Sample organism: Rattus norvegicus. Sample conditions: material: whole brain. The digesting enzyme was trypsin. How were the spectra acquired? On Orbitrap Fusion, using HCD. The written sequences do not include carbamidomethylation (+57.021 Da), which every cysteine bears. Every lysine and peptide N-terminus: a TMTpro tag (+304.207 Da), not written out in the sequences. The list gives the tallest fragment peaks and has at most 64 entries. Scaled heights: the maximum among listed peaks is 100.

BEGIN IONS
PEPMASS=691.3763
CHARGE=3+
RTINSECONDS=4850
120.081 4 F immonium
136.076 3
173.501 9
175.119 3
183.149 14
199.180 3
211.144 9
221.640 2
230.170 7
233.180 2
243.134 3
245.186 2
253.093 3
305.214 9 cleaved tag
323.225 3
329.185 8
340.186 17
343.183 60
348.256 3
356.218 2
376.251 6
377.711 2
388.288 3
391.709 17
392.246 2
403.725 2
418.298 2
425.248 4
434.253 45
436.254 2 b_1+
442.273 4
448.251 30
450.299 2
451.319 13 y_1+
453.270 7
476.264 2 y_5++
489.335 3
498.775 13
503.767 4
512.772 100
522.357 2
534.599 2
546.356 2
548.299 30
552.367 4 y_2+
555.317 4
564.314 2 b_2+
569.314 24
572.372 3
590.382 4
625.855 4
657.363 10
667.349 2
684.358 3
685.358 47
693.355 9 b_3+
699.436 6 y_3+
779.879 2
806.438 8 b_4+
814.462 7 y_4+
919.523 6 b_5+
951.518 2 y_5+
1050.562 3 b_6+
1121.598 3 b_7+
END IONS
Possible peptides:
* MQELLMAHDFTK (confidence 90%)
Modified residues: only the fixed ones; Elemental formula: C80[13C]14H152N18[15N]4O25S2; Intensity explained: 13%; Bond coverage: 11 of 11; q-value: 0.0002; From protein: EH domain-containing protein 2 (Ehd2, Q4V8H8); Taxon: Rattus norvegicus; Observed mass: 2071.107 Da; Order not shown by the fragments: none